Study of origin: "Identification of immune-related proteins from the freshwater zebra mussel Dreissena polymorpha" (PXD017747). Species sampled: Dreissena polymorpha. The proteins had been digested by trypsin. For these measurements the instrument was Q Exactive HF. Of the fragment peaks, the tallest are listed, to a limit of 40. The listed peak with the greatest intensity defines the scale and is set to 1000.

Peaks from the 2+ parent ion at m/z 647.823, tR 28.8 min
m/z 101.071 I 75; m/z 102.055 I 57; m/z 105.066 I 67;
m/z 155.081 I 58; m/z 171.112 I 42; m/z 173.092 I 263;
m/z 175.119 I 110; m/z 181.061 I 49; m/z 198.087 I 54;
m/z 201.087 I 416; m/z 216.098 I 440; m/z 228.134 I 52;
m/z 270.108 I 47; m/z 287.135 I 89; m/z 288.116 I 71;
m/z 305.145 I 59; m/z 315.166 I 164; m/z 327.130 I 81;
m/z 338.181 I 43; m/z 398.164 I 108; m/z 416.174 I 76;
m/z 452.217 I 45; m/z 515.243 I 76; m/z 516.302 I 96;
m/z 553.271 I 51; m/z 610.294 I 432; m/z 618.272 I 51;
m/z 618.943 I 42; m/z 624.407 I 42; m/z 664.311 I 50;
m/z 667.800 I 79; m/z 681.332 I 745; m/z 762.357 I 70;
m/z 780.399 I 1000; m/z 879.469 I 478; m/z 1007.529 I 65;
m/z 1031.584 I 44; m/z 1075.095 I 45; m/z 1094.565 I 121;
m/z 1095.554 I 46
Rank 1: AESQVVAGTNYR (high, 99%)
Modified residues: none; Monoisotopic mass: 1293.6313 Da; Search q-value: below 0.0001
Assignments:
m/z 101.071 I 75 "Q immonium"; m/z 102.055 I 57 "E immonium"; m/z 105.066 I 67 "none";
m/z 155.081 I 58 "none"; m/z 171.112 I 42 "int VA"; m/z 173.092 I 263 "a2";
m/z 175.119 I 110 "y1"; m/z 181.061 I 49 "none"; m/z 198.087 I 54 "int SQ-H2O";
m/z 201.087 I 416 "b2"; m/z 216.098 I 440 "int SQ"; m/z 228.134 I 52 "int QV";
m/z 270.108 I 47 "b3-H2O"; m/z 287.135 I 89 "none"; m/z 288.116 I 71 "b3";
m/z 305.145 I 59 "none"; m/z 315.166 I 164 "int SQV"; m/z 327.130 I 81 "none";
m/z 338.181 I 43 "y2"; m/z 398.164 I 108 "b4-H2O"; m/z 416.174 I 76 "b4";
m/z 452.217 I 45 "y3"; m/z 515.243 I 76 "b5"; m/z 516.302 I 96 "none";
m/z 553.271 I 51 "y4"; m/z 610.294 I 432 "y5"; m/z 618.272 I 51 "none";
m/z 618.943 I 42 "none"; m/z 624.407 I 42 "none"; m/z 664.311 I 50 "y6-NH3";
m/z 667.800 I 79 "none"; m/z 681.332 I 745 "y6"; m/z 762.357 I 70 "none";
m/z 780.399 I 1000 "y7"; m/z 879.469 I 478 "y8"; m/z 1007.529 I 65 "y9";
m/z 1031.584 I 44 "none"; m/z 1075.095 I 45 "none"; m/z 1094.565 I 121 "y10";
m/z 1095.554 I 46 "none"